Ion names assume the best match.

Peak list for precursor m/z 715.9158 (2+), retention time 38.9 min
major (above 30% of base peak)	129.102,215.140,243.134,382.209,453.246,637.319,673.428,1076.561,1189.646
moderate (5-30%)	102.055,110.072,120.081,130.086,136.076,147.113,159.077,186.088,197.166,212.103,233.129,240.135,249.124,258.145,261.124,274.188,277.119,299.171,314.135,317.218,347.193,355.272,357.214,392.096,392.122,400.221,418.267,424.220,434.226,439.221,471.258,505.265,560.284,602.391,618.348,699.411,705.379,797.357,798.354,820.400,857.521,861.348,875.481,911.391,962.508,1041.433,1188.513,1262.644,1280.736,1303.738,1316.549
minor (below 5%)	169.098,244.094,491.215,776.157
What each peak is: 129.102 y1-H2O, 1076.561 y11, 1189.646 y12, 147.113 y1, 130.086 y1-NH3, 258.145 y2-H2O, 102.055 immonium E, 434.226 y4, 618.348 y6, 347.193 y3, 505.265 y5, 875.481 y9, 355.272 b3, 705.379 y7
First choice: KLINSGLSLASAEK (0.99)
Mods: none
Calculated monoisotopic mass: 1429.8140 Da
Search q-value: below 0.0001
Order not fixed by the main ion series: K1-L2, N4-S5, G6-L7, A12-E13
Probable second peptide in the scan: IEFENC(+57.02)PTYEK/2 at m/z 715.32, with 243.134 b2, 439.221 y3, 637.319 y5, 797.357 y6, 911.391 y7, 1316.549 y10

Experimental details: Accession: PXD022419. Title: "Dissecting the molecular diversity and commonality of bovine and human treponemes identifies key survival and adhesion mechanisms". Recorded for this sample: organism: Treponema phagedenis; material: cell pellet. Proteins were subjected to digestion with trypsin. The mass spectrometer used for acquisition was Q Exactive.